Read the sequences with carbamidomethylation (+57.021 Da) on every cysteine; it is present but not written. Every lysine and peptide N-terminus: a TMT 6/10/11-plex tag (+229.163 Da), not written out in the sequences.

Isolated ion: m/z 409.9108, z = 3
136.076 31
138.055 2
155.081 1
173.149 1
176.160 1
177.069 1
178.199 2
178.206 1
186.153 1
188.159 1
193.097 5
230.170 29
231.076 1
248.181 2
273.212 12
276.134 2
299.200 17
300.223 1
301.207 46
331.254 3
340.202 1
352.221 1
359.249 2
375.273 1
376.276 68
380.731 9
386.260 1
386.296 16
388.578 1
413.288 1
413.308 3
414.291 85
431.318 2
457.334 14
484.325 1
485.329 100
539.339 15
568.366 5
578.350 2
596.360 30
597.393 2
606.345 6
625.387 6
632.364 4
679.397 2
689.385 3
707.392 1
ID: ALAM(+15.99)GYK (prob. 0.99)
Matched intensity: 86%; Protein match: Trifunctional enzyme subunit beta, mitochondrial (Hadhb, Q99JY0); Organism: Mus musculus; Measured neutral mass: 1226.711 Da; Order not fixed by the main ion series: none
Assignments: 136.076 immonium Y; 230.170 cleaved tag; 273.212 a_1; 301.207 b_1; 359.249 y_1-NH3; 376.276 y_1; 386.296 a_2; 388.578 prec-CH4SO+++; 414.291 b_2; 457.334 a_3; 485.329 b_3; 539.339 y_2; 568.366 b_4-CH4SO; 578.350 y_3-H2O; 596.360 y_3; 625.387 b_5-CH4SO; 632.364 b_4; 679.397 y_4-CH4SO; 689.385 b_5

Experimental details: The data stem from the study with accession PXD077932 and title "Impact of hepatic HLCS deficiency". Species sampled: Mus musculus. The sample: run type: fraction series; material: liver; genotype: Hlcs floxed; time: 24 h fasted; tmt mix: eGFP-injected control and iCre-injected Hlcs liver knockout; fraction: 10. Proteins were proteolysed with trypsin. Instrument: Orbitrap Fusion Lumos; fragmentation: HCD.